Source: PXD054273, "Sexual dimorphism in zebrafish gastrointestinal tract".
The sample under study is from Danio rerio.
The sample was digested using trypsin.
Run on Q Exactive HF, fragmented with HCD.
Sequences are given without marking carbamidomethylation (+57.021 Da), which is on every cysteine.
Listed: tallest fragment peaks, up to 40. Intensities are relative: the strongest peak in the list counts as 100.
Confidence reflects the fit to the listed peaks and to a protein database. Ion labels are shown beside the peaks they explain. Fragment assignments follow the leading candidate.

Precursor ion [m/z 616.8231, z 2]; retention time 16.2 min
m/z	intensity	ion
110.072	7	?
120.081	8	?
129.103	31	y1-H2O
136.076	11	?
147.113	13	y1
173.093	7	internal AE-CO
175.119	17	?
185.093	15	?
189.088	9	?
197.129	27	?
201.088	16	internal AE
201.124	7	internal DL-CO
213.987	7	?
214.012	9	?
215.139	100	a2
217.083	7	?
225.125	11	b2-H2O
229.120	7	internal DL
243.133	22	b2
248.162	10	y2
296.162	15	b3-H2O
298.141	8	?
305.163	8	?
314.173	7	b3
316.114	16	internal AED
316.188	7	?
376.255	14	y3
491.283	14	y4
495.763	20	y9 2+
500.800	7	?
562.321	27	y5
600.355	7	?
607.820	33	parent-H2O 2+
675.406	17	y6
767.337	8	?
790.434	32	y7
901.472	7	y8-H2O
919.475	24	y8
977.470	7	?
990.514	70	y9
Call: EIAEDLADKTK
Confidence: 99%
Modifications: none; Calculated monoisotopic mass: 1231.6296 Da; Explained intensity: 75%; Bonds covered: 9 of 10; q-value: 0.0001; Protein match: Apolipoprotein C-I (apoc1, E9QDI1); Residues: 40-50; Organism: Danio rerio; Observed mass: 1231.632 Da; Order not shown by the fragments: E1-I2